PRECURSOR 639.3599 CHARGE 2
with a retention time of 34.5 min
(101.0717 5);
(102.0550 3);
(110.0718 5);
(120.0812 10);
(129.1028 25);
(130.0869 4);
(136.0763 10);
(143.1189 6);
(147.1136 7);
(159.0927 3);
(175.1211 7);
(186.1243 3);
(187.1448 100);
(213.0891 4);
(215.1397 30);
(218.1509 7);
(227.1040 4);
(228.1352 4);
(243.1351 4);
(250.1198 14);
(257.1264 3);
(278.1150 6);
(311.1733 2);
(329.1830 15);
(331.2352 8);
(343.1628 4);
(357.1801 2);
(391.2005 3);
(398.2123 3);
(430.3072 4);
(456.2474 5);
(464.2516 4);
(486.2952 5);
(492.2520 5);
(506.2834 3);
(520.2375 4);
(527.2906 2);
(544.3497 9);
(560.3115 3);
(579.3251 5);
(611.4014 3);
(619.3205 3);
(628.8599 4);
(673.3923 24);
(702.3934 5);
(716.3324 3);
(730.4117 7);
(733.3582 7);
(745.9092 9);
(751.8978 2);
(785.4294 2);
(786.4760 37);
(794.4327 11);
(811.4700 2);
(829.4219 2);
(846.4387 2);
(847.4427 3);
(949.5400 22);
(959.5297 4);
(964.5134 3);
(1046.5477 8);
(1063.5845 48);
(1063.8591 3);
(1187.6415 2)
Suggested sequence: TLNYLENVLAK (firm)
Modifications: none
Elemental formula: C58H96N14O18
Theoretical neutral mass: 1276.7027 Da
Precursor mass error: +2.0 ppm
Bonds covered: 9 of 10
Order not fixed by the main ion series: T1-L2
Identified fragments:
(101.0717 5) "?";
(102.0550 3) "E immonium";
(110.0718 5) "?";
(120.0812 10) "?";
(129.1028 25) "y1-H2O";
(130.0869 4) "y1-NH3";
(136.0763 10) "Y immonium";
(143.1189 6) "?";
(147.1136 7) "y1";
(159.0927 3) "?";
(175.1211 7) "?";
(186.1243 3) "?";
(187.1448 100) "a2";
(213.0891 4) "?";
(215.1397 30) "b2";
(218.1509 7) "y2";
(227.1040 4) "?";
(228.1352 4) "int LN";
(243.1351 4) "int LE";
(250.1198 14) "int NY-CO";
(257.1264 3) "?";
(278.1150 6) "int NY";
(311.1733 2) "b3-H2O";
(329.1830 15) "b3";
(331.2352 8) "y3";
(343.1628 4) "int ENV";
(357.1801 2) "int LEN";
(391.2005 3) "int LNY";
(398.2123 3) "?";
(430.3072 4) "y4";
(456.2474 5) "int LENV";
(464.2516 4) "a4";
(486.2952 5) "?";
(492.2520 5) "b4";
(506.2834 3) "?";
(520.2375 4) "?";
(527.2906 2) "?";
(544.3497 9) "y5";
(560.3115 3) "?";
(579.3251 5) "?";
(611.4014 3) "?";
(619.3205 3) "?";
(628.8599 4) "?";
(673.3923 24) "y6";
(702.3934 5) "?";
(716.3324 3) "?";
(730.4117 7) "?";
(733.3582 7) "?";
(745.9092 9) "?";
(751.8978 2) "?";
(785.4294 2) "?";
(786.4760 37) "y7";
(794.4327 11) "?";
(811.4700 2) "?";
(829.4219 2) "?";
(846.4387 2) "?";
(847.4427 3) "?";
(949.5400 22) "y8";
(959.5297 4) "?";
(964.5134 3) "?";
(1046.5477 8) "y9-NH3";
(1063.5845 48) "y9";
(1063.8591 3) "?";
(1187.6415 2) "?"

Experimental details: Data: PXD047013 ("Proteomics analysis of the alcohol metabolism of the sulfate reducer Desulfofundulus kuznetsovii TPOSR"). The biological source of the sample is Desulfofundulus sp. TPOSR. The enzyme used for digestion was trypsin. Instrument: Orbitrap Exploris 480, HCD.